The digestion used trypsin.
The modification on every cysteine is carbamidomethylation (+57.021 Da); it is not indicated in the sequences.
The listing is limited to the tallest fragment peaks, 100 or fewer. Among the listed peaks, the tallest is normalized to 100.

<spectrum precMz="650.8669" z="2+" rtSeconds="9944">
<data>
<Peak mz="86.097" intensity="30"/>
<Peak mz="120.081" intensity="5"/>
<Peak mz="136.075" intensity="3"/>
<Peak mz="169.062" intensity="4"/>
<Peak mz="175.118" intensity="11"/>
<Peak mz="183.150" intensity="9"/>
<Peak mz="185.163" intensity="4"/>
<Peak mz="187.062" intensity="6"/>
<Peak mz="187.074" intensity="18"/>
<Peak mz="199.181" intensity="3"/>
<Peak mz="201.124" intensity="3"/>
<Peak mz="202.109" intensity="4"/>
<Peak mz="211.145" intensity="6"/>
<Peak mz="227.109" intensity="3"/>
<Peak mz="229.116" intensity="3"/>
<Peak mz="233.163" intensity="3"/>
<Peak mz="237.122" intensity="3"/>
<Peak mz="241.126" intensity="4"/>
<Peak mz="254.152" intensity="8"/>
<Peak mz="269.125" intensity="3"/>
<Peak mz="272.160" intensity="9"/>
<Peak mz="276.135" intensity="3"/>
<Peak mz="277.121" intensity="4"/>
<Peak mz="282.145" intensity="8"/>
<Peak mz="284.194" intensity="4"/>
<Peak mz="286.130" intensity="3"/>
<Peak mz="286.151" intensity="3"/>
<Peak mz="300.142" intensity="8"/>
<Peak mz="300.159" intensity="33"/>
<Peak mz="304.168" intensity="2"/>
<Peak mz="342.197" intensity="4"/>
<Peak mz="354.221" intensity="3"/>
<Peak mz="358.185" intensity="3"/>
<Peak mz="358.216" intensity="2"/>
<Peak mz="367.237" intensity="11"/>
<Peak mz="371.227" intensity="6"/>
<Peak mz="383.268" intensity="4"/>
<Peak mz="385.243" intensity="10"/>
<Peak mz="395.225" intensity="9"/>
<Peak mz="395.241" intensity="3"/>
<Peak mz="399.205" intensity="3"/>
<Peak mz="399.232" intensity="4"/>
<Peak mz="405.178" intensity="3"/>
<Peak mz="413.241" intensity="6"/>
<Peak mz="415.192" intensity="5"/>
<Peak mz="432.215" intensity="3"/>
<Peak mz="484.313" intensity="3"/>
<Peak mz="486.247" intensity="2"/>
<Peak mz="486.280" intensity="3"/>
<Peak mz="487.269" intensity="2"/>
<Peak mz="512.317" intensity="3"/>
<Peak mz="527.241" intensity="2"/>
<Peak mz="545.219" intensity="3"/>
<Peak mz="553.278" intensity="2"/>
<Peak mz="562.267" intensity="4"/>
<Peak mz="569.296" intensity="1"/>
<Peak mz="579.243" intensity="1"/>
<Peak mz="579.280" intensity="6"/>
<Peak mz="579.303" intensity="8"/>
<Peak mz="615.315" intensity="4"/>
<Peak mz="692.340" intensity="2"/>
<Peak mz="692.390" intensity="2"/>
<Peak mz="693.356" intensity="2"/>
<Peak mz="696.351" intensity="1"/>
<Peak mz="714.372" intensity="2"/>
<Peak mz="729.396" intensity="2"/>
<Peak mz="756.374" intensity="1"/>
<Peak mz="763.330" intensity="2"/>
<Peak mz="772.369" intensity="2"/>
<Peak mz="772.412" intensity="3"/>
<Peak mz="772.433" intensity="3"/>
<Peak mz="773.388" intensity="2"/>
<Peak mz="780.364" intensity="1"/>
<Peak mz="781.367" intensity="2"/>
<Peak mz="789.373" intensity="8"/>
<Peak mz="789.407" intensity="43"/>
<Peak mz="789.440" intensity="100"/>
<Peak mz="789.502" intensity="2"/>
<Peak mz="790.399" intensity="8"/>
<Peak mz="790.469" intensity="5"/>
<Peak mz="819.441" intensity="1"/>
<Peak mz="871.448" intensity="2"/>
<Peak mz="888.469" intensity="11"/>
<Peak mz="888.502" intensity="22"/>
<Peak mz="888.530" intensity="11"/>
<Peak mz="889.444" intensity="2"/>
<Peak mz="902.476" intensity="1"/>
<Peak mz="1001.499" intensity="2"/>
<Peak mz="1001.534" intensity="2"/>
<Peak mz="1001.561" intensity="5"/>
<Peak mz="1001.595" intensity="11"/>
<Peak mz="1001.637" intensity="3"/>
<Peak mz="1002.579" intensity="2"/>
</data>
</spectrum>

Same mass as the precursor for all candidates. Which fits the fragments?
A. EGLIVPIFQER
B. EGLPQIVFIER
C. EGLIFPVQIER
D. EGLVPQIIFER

EGLIVPIFQER, listed as A. Count of matched b and y ions: 13 for A, 5 for B, 8 for C and 7 for D.

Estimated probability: 0.99
Marked peaks:
- 86.097: immonium L/I
- 120.081: immonium F
- 169.062: b(2)-H2O+
- 175.118: y(1)+
- 183.150: PI-CO internal
- 187.074: b(2)+
- 211.145: PI internal
- 272.160: a(3)+
- 276.135: FQ internal
- 282.145: b(3)-H2O+
- 286.151: y(2)-H2O+
- 300.159: b(3)+
- 304.168: y(2)+
- 358.216: PIF internal
- 383.268: GLIV internal
- 395.225: y(6)++
- 395.241: b(4)-H2O+
- 405.178: FQE internal
- 413.241: b(4)+
- 415.192: y(3)-NH3+
- 432.215: y(3)+
- 484.313: a(5)+
- 486.280: PIFQ internal
- 512.317: b(5)+
- 562.267: y(4)-NH3+
- 579.280: y(4)+
- 615.315: PIFQE internal
- 692.390: y(5)+
- 772.412: y(6)-NH3+
- 789.440: y(6)+
- 888.502: y(7)+
- 1001.595: y(8)+